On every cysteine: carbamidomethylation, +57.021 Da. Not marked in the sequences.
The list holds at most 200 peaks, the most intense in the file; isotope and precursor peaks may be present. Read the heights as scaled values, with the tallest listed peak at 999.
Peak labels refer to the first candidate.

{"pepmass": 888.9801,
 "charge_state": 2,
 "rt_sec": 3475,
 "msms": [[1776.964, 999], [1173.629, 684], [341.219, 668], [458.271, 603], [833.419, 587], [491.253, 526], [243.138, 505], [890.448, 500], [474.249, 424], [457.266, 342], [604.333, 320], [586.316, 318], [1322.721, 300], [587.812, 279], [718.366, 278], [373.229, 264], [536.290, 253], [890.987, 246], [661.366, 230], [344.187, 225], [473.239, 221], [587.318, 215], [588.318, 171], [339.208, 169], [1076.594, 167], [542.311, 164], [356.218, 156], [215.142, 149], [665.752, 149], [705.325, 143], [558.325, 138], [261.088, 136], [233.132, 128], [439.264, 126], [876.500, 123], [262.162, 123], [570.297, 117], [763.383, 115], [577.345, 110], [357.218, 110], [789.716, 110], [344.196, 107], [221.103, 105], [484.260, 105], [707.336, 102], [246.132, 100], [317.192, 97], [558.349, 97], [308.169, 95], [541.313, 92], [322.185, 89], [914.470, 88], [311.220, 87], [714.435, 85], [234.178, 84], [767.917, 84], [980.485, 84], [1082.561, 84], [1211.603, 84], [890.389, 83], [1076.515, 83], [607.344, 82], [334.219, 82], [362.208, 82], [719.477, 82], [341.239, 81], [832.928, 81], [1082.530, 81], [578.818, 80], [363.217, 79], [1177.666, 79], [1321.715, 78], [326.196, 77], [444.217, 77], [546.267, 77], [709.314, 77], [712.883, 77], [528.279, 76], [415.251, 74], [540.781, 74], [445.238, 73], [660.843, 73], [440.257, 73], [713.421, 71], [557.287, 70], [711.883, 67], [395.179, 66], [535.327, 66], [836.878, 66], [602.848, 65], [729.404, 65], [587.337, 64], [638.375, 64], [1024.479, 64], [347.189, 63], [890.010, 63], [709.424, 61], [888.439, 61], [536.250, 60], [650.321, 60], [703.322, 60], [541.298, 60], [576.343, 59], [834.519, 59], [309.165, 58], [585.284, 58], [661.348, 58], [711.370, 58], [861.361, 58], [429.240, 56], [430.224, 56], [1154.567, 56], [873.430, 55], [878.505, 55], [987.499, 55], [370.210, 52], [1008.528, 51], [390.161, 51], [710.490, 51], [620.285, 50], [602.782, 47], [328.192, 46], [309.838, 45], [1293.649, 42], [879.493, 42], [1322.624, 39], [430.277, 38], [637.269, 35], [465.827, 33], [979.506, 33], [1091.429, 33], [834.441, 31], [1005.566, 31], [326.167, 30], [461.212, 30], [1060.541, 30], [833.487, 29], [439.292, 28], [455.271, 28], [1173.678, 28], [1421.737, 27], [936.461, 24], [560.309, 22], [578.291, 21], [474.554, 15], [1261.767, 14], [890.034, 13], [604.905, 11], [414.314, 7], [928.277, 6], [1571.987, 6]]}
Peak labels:
341.219 y3 +PPK
713.421 y6 +PFK
876.500 y7 +Y
1076.594 y9 +AE
1173.629 y10 +P
660.843 y11++ +F
1421.737 y12 +T
711.370 y12++
767.917 y13++ +I
243.138 b2 +IE
356.218 b3 +I
457.266 b4 +T
604.333 b5 +F
586.316 b5-H2O
215.142 a2
576.343 a5
1776.964 parent
344.196 int. ITF-H2O
362.208 int. ITF
491.253 int. EITF
536.290 int. YPFK
705.325 int. PAEYPF
587.318 b5-H2O iso1
588.318 b5-H2O iso2
661.348 y11++ iso1
Proposed peptide: IEITFPAEYPFKPPK
Conf.: confident, 99%
PTMs: none; Chemical formula: C88H129N17O22; Cleavages seen: 8 of 14; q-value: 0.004; Observed mass: 1775.946 Da

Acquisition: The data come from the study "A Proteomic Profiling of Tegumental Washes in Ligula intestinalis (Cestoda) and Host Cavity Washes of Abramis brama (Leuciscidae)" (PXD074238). The enzyme used for digestion was trypsin. Data acquired on timsTOF Pro.